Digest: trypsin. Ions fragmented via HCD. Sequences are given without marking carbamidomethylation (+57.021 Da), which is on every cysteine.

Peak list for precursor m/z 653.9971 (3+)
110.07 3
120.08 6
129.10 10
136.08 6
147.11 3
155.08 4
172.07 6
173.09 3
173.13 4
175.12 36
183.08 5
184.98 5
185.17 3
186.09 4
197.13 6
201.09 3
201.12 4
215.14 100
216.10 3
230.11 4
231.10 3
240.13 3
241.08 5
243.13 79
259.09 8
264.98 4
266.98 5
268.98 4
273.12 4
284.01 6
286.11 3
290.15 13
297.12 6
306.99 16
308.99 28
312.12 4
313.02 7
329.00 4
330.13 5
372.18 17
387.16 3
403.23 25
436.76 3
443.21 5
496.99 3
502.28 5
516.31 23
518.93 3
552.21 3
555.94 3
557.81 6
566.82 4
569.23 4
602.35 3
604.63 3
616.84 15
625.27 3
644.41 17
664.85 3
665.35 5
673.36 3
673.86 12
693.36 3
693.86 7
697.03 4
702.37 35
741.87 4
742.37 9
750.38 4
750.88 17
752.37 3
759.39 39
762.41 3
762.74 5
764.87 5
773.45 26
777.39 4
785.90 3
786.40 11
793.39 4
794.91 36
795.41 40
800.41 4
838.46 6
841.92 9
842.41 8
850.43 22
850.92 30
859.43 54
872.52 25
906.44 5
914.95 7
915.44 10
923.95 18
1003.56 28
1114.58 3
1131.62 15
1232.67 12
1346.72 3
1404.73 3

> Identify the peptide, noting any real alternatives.
LEEANGNTQMVEKIIDR [near certain, 99%]

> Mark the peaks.
int. NG = 172.07, int. EA-CO = 173.09, y1 = 175.12, int. EA-H2O = 183.08, int. AN = 186.09, int. EA = 201.09, a2 = 215.14, int. NT = 216.10, int. TQ = 230.11, int. EE-CO = 231.10, int. EE-H2O = 241.08, b2 = 243.13, int. EE = 259.09, y2-NH3 = 273.12, int. NGN = 286.11, y2 = 290.15, int. EEA-H2O = 312.12, int. EEA = 330.13, b3 = 372.18, int. NGNT = 387.16, y3 = 403.23, y7^2 = 436.76, b4 = 443.21, y8^2 = 502.28, y4 = 516.31, y9-NH3^2 = 557.81, y10^2 = 616.84, y5 = 644.41, y11-H2O^2 = 664.85, y11^2 = 673.86, y12-H2O^2 = 693.36, y12-NH3^2 = 693.86, y12^2 = 702.37, y13-H2O^2 = 750.38, y13-NH3^2 = 750.88, y13^2 = 759.39, y6 = 773.45, y14-H2O^2 = 785.90, y14-NH3^2 = 786.40, y14^2 = 794.91, y14^2 13C = 795.41, y15-H2O^2 = 850.43, y15-NH3^2 = 850.92, y15^2 = 859.43, y7 = 872.52, y16-H2O^2 = 914.95, y16-NH3^2 = 915.44, y16^2 = 923.95, y8 = 1003.56, y9 = 1131.62, y10 = 1232.67, y11 = 1346.72

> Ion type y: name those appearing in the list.
y1, y2, y3, y4, y5, y6, y7, y8, y9, y10, y11, y12, y13, y14, y15 and y16.

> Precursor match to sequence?
The deviation from the calculated m/z of 653.9983 is -1.9 ppm.